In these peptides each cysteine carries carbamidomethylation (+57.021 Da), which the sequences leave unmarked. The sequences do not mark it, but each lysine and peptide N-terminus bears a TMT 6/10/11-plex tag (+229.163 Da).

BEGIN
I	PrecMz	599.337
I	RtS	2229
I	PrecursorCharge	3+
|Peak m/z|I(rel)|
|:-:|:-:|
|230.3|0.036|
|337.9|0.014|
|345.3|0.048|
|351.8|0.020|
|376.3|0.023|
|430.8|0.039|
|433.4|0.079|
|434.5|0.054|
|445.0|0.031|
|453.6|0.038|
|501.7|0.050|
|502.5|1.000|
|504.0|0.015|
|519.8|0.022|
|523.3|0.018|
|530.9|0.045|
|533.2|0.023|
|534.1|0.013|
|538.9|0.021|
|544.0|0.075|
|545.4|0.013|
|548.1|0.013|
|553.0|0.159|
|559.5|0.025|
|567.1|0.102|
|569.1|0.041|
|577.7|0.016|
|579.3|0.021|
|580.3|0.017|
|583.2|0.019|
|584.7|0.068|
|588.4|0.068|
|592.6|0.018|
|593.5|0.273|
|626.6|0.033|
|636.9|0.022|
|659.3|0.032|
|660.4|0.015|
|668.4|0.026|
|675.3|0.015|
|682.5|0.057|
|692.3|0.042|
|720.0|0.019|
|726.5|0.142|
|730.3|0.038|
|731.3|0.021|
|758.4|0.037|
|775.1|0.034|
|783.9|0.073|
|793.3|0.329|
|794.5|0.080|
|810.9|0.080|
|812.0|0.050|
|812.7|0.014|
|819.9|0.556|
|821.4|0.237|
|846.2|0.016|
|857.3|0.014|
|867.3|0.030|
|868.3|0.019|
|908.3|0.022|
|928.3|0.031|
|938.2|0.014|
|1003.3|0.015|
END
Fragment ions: 376.3 y1, 433.4 y2, 793.3 y5, 726.5 y8^2, 345.3 b1, 502.5 b4^2, 553.0 b5^2, 682.5 b7^2, 794.5 y5 M+1
Best hit: DKWDTVCGK
Confidence: high, 99%
Mods: only the fixed ones | Chemical formula: C71[13C]12H133N16[15N]3O22S | Monoisotopic mass: 1794.9907 Da | Explained intensity: 41% | Bond coverage: 5 of 8 | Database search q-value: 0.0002 | Source protein: Microtubule-actin cross-linking factor 1, isoforms 6/7 (MACF1, O94854) | Position in protein: 2767-2775 | Species: Homo sapiens | Residues the ladder does not order: K2-D4, V6-C7

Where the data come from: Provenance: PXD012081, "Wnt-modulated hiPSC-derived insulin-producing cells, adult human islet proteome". The sample was sourced from Homo sapiens. Proteins were subjected to digestion with trypsin. Spectra were recorded on Orbitrap Fusion using CID fragmentation. Fragment tolerance: 0.5 m/z.